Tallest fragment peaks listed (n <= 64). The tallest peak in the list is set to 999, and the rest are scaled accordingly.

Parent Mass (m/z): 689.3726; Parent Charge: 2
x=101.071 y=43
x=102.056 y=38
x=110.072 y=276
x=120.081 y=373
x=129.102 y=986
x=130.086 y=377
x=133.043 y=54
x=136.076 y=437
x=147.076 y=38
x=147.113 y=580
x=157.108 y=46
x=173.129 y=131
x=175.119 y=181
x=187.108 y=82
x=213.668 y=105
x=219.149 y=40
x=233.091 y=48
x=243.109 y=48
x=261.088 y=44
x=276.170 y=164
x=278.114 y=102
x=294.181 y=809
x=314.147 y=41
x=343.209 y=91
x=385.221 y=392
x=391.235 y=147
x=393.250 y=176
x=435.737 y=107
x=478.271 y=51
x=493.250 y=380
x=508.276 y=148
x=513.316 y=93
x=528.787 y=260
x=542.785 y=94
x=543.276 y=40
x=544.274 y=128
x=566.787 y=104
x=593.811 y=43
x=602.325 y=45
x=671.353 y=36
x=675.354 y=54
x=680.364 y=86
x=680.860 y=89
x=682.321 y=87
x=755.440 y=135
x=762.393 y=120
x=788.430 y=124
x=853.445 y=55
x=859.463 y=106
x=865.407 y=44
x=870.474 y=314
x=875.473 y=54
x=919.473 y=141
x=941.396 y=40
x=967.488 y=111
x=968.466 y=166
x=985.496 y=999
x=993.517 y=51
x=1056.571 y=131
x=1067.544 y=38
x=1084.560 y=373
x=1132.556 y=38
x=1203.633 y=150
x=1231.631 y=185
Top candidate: RLDKLEDDVFK, 99%
Modifications: none; Calculated mass: 1376.7300 Da; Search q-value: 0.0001; Protein: Fibrinogen C-terminal domain-containing protein (DPMN_145830, A0A9D4IXW7); Position in protein: 4-14; Observed mass: 1376.731 Da
Assignments: immonium E at 102.056 | immonium F at 120.081 | y1-H2O at 129.102 | y1-NH3 at 130.086 | y1 at 147.113 | y2-H2O at 276.170 | y2 at 294.181 | b3 at 385.221 | y3 at 393.250 | b7++ at 435.737 | b8++ at 493.250 | y4 at 508.276 | b4 at 513.316 | b9++ at 542.785 | prec-H2O++ at 680.364 | prec-NH3++ at 680.860 | b6 at 755.440 | b7-NH3 at 853.445 | b7 at 870.474 | b8-H2O at 967.488 | b8-NH3 at 968.466 | b8 at 985.496 | y8 at 993.517 | a9 at 1056.571 | b9-NH3 at 1067.544 | b9 at 1084.560 | y10-H2O at 1203.633 | b10 at 1231.631

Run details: The sample is from Dreissena polymorpha. Enzyme used for proteolysis: trypsin. MS instrument: Q Exactive HF.